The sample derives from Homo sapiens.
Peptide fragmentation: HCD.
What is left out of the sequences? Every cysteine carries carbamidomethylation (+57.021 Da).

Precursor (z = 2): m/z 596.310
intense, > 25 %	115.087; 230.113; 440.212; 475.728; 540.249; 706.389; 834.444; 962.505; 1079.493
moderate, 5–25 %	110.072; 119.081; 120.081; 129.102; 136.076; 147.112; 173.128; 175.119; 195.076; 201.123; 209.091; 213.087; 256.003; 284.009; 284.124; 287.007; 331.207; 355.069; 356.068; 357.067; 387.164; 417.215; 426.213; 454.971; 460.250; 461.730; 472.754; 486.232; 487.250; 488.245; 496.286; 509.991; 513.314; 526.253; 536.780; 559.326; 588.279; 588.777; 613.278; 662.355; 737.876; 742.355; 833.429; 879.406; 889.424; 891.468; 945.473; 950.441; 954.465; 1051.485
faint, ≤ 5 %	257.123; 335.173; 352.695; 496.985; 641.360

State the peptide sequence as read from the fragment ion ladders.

Charge 2+ and m/z 596.310 put the neutral mass of the precursor at 1190.605 Da.

y series, read from the C-terminus, beginning at water plus a proton (19.018):
y1 175.119: +156.101 = R
y ion 331.207: +156.088 = perhaps R, or G + V (order unknown)
y ion 460.250: +129.043 = E
y ion 559.326: +99.076 = V
y ion 706.389: +147.063 = F
y ion 834.444: +128.055 = Q
y ion 962.505: +128.061 = Q
Spacing between the final y ion and MH+: 229.11 = perhaps Q + T (order unknown)

b series, N-terminal residue first, counted from a proton (1.007):
b2 230.113: +229.106 = perhaps Q + T (order unknown)
b4 486.232: +256.119 = possibly Q + Q

These steps get as far as [229.106 Da]QQFVE[156.088 Da]R, leaving the gaps open.

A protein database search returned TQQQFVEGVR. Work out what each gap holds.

229.106 Da is TQ, whose residues add up to 229.106.
156.088 Da is GV, whose residues add up to 156.090.
Peptide mass: 1190.604 Da (calculated).

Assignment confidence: near certain
What each peak is: 120.08 = immonium F; 175.12 = y1; 213.09 = b2-NH3; 230.11 = b2; 331.21 = y3; 460.25 = y4; 472.75 = y8-H2O++; 486.23 = b4; 536.78 = y9-H2O++; 559.33 = y5; 706.39 = y6; 834.44 = y7; 945.47 = y8-NH3; 962.51 = y8